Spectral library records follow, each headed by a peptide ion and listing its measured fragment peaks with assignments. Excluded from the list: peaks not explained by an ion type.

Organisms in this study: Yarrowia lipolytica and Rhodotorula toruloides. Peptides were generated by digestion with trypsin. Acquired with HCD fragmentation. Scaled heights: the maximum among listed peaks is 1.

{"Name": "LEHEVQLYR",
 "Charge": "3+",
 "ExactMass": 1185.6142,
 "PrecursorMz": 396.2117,
 "ms2": {"110.070": [0.196, "imm. H"],"136.075": [0.189, "imm. Y"],"158.091": [0.068, "y1-NH3"],"175.118": [0.391, "y1"],"215.138": [0.061, "a2"],"239.113": [0.076, "internal EH-CO"],"249.097": [0.378, "internal EH-H2O"],"255.120": [0.046, "b4++"],"267.108": [0.491, "internal EH"],"321.155": [0.163, "y2-NH3"],"338.182": [0.759, "y2"],"348.166": [0.050, "internal HEV-H2O"],"362.181": [0.059, "b3-H2O"],"366.177": [0.058, "internal HEV"],"380.192": [0.295, "b3"],"390.537": [0.044, "parent-NH3+++"],"434.239": [0.078, "y3-NH3"],"451.266": [1.000, "y3"],"464.236": [0.159, "y7-NH3++"],"472.751": [0.131, "y7++"],"481.239": [0.083, "a4"],"491.225": [0.061, "b4-H2O"],"494.236": [0.041, "internal HEVQ"],"495.219": [0.056, "internal EHEV"],"509.235": [0.472, "b4"],"528.267": [0.145, "y8-H2O++"],"528.759": [0.160, "y8-NH3++"],"537.272": [0.057, "y8++"],"561.313": [0.041, "y4-H2O"],"562.298": [0.646, "y4-NH3"],"579.324": [0.396, "y4"],"580.305": [0.094, "a5"],"590.295": [0.056, "b5-H2O"],"608.303": [0.289, "b5"],"661.365": [0.107, "y5-NH3"],"678.390": [0.134, "y5"],"736.360": [0.108, "b6"],"789.426": [0.053, "y6-H2O"],"790.408": [0.355, "y6-NH3"],"807.435": [0.233, "y6"]}}
Estimated confidence: very high

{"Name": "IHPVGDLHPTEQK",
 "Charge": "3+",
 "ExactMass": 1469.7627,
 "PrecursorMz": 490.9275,
 "ms2": {"110.070": [0.316, "imm. H"],"129.101": [0.064, "y1-H2O"],"130.085": [0.025, "y1-NH3"],"147.112": [0.057, "y1"],"169.132": [0.277, "internal PV-CO"],"197.127": [0.110, "internal PV"],"223.154": [0.225, "a2"],"251.149": [1.000, "b2"],"254.148": [0.021, "internal PVG"],"257.159": [0.045, "y2-H2O"],"258.143": [0.064, "y2-NH3"],"275.170": [0.081, "y2"],"301.660": [0.042, "y5++"],"369.175": [0.155, "internal PVGD"],"386.204": [0.023, "y3-H2O"],"423.198": [0.025, "internal GDLH"],"426.731": [0.051, "y7++"],"453.232": [0.039, "y12+++"],"456.208": [0.027, "internal PTEQ"],"482.257": [0.074, "internal PVGDL"],"505.259": [0.028, "y4"],"512.756": [0.060, "y9++"],"562.289": [0.049, "y10++"],"584.304": [0.030, "y5-H2O"],"591.323": [0.060, "a6"],"602.312": [0.548, "y5"],"610.816": [0.469, "y11++"],"619.318": [0.255, "b6"],"721.360": [0.028, "y6-H2O"],"732.403": [0.040, "b7"],"739.371": [0.059, "y6"],"852.455": [0.061, "y7"],"1024.504": [0.158, "y9"],"1123.563": [0.031, "y10"]}}
Estimated confidence: very high

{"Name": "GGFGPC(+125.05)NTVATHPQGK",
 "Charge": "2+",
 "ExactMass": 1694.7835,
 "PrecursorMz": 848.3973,
 "ms2": {"120.080": [0.273, "imm. F"],"204.133": [0.118, "y2"],"226.118": [0.083, "internal PQ"],"262.118": [0.052, "b3"],"291.144": [0.061, "a4"],"298.121": [0.053, "internal PC(+125.05)-CO"],"315.166": [0.035, "y3-NH3"],"319.139": [0.089, "b4"],"326.116": [0.061, "internal PC(+125.05)"],"332.192": [0.066, "y3"],"383.138": [0.038, "internal GPC(+125.05)"],"411.235": [0.068, "y4-H2O"],"429.245": [1.000, "y4"],"440.160": [0.078, "internal PC(+125.05)N"],"497.182": [0.051, "internal GPC(+125.05)N"],"541.208": [0.037, "internal PC(+125.05)NT"],"566.303": [0.174, "y5"],"616.258": [0.036, "a6"],"640.809": [0.033, "y11++"],"644.251": [0.047, "b6"],"667.351": [0.219, "y6"],"680.323": [0.088, "y12-H2O++"],"680.819": [0.115, "y12-NH3++"],"689.333": [0.740, "y12++"],"708.838": [0.111, "y13-H2O++"],"709.330": [0.123, "y13-NH3++"],"717.843": [0.634, "y13++"],"720.376": [0.038, "y7-H2O"],"738.388": [0.551, "y7"],"741.268": [0.059, "b7-NH3"],"782.370": [0.041, "y14-H2O++"],"791.378": [0.226, "y14++"],"819.888": [0.049, "y15++"],"837.457": [0.339, "y8"],"839.393": [0.262, "parent-H2O++"],"842.313": [0.057, "b8-NH3"],"859.338": [0.034, "b8"],"938.505": [0.261, "y9"],"940.401": [0.046, "b9-H2O"],"941.379": [0.054, "b9-NH3"],"1012.417": [0.035, "b10-NH3"],"1035.526": [0.044, "y10-NH3"],"1052.548": [0.235, "y10"],"1112.487": [0.038, "b11-H2O"],"1239.549": [0.049, "a12"],"1249.542": [0.131, "b12-H2O"],"1250.528": [0.036, "b12-NH3"],"1267.551": [0.315, "b12"],"1280.603": [0.177, "y11"],"1360.627": [0.036, "y12-NH3"],"1377.656": [0.317, "y12"],"1434.678": [0.158, "y13"],"1492.653": [0.038, "b14"]}}
Estimated confidence: very high